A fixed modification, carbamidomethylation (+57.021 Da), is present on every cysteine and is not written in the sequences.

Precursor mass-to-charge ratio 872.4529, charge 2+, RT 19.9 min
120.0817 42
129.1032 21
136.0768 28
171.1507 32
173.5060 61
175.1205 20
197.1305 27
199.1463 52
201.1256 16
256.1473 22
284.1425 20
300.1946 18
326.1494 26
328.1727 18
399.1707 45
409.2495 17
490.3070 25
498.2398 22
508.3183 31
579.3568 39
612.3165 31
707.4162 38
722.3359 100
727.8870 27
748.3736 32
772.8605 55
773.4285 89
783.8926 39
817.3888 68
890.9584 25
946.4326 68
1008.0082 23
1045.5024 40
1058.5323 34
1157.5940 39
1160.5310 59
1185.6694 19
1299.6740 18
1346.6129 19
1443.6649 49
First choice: TSTPTVGFNVETVTYK - toss-up
Neutral mass: 1742.891 Da
Fragment assignments:
120.0817 42 immonium F
129.1032 21 y1-H2O
136.0768 28 immonium Y
171.1507 32 unknown
173.5060 61 unknown
175.1205 20 unknown
197.1305 27 unknown
199.1463 52 unknown
201.1256 16 unknown
256.1473 22 unknown
284.1425 20 unknown
300.1946 18 unknown
326.1494 26 unknown
328.1727 18 unknown
399.1707 45 unknown
409.2495 17 unknown
490.3070 25 unknown
498.2398 22 unknown
508.3183 31 unknown
579.3568 39 unknown
612.3165 31 unknown
707.4162 38 unknown
722.3359 100 unknown
727.8870 27 y13++
748.3736 32 unknown
772.8605 55 unknown
773.4285 89 unknown
783.8926 39 unknown
817.3888 68 unknown
890.9584 25 unknown
946.4326 68 unknown
1008.0082 23 unknown
1045.5024 40 unknown
1058.5323 34 unknown
1157.5940 39 y10
1160.5310 59 unknown
1185.6694 19 unknown
1299.6740 18 unknown
1346.6129 19 unknown
1443.6649 49 unknown

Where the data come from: The sample was prepared from Saccharomyces cerevisiae. Cleavage enzyme: trypsin. Fragmentation used: HCD.